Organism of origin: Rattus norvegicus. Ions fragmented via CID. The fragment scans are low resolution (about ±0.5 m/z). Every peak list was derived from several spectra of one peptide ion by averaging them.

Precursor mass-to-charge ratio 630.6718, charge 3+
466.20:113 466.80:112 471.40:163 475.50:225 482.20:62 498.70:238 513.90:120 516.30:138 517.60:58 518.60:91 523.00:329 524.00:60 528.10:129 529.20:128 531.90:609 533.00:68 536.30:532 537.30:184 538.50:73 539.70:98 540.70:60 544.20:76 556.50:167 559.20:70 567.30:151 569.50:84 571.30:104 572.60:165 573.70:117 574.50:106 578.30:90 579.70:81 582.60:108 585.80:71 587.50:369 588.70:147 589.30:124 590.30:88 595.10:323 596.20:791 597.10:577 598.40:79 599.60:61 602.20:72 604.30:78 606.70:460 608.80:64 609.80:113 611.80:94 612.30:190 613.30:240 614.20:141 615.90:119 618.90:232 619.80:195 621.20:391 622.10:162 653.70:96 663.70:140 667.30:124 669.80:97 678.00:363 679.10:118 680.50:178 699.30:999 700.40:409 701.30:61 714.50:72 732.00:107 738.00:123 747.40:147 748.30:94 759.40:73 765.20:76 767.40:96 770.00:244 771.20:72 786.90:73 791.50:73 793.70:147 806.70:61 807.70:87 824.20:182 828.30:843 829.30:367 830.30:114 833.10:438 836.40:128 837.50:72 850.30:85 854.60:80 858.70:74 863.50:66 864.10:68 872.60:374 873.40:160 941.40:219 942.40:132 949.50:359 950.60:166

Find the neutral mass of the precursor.
A neutral mass of 1888.994 Da follows from (m/z − 1.00728) × 3.

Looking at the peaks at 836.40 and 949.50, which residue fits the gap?
The gap comes to 113.10. The residue that fits is leucine or isoleucine (L/I), residue mass 113.08.

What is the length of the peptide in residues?
16 residues long.

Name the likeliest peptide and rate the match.
#1 LVHINSTALLEYPEYK	99%

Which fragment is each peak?
mz,ion
536.30,y4
699.30,y5
828.30,y6
941.40,y7
714.50,y12^2
836.40,b8
949.50,b9
531.90,b10^2
596.20,b11^2
678.00,b12^2
872.60,b15^2
747.40,b7-H2O
537.30,y4 M+1
700.40,y5 M+1
829.30,y6 M+1
837.50,b8 M+1
942.40,y7 M+1
950.60,b9 M+1

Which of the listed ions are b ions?
b8, b9, b10, b11, b12 and b15.

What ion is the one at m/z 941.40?
m/z 941.40 corresponds to y7, i.e. the last 7 residues (LEYPEYK), charge 1+.

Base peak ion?
m/z 699.30 is assigned as y5, that is, the last 5 residues (YPEYK), charge 1+.

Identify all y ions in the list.
y4, y5, y6, y7 and y12.